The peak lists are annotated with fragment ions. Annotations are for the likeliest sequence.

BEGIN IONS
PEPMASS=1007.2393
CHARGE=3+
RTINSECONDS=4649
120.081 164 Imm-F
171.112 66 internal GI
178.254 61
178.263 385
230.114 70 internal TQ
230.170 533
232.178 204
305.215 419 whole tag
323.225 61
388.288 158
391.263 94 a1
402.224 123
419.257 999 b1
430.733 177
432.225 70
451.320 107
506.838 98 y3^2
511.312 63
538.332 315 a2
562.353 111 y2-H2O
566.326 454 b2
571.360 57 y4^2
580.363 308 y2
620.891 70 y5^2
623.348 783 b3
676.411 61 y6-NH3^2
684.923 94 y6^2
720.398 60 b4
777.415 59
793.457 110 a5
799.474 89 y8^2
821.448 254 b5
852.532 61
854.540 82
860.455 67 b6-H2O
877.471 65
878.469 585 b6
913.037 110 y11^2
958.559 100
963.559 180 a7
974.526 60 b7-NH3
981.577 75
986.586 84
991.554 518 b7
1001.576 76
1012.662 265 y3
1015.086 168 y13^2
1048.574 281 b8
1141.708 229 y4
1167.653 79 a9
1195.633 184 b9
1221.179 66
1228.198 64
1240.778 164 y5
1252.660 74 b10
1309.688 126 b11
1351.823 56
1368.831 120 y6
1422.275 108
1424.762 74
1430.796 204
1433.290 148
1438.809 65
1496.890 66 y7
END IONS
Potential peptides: {"[+304.2071]-NFGPTGIGFGGLTQQVEK[+304.2071]K[+304.2071]E": "firm"}
Mods: a TMTpro tag on the N-terminus, a TMTpro tag on K18 and a TMTpro tag on K19 | Elemental formula: C118[13C]21H222N28[15N]6O39 | Theoretical neutral mass: 3018.6960 Da | Mass error: +0.0 ppm | Bonds covered: 18 of 19 | Source protein: Cysteine and glycine-rich protein 3 (Csrp3, P50462) | Residues: 175-194 | Protein's organism: Mus musculus | Observed mass: 3018.696 Da

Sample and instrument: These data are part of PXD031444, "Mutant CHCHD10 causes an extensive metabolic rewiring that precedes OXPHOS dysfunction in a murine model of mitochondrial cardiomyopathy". Sample origin: Mus musculus. Sample conditions: material: heart. Protease for the digest: trypsin. The mass spectrometer used was Orbitrap Fusion Lumos, with HCD as the fragmentation method.